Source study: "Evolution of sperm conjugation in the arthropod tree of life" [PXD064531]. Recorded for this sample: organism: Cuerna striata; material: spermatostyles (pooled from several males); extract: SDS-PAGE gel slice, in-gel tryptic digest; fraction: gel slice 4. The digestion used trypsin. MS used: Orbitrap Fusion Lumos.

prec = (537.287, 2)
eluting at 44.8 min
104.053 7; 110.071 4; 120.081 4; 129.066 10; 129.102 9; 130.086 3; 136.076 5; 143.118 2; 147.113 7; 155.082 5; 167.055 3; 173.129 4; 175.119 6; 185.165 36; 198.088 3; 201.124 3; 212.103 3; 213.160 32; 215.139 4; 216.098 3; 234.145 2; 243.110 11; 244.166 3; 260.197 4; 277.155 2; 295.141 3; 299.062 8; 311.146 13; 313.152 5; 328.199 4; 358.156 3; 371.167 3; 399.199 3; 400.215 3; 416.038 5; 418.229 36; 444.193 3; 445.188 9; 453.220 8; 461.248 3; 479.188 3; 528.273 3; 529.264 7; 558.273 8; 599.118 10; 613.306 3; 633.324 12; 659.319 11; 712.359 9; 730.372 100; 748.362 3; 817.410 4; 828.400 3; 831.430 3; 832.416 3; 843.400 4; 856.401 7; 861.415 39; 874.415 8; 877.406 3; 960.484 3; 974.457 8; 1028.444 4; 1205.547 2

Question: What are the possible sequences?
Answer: IVMPSQPSSK
Confidence: very strong

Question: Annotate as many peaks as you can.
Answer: y7 at 730.372, y8 at 861.415, y4 at 418.229, a2 at 185.165, b2 at 213.160, y6 at 633.324, y7-H2O at 712.359, y1-H2O at 129.102, imm(M) at 104.053, y1 at 147.113, y5-NH3 at 529.264, int PSQ at 313.152, y8-H2O at 843.400, y1-NH3 at 130.086, y4-H2O at 400.215, int PSQ-H2O at 295.141, int MPSQ at 444.193, y9 at 960.484, int SQ at 216.098, int SQ-H2O at 198.088, y2 at 234.145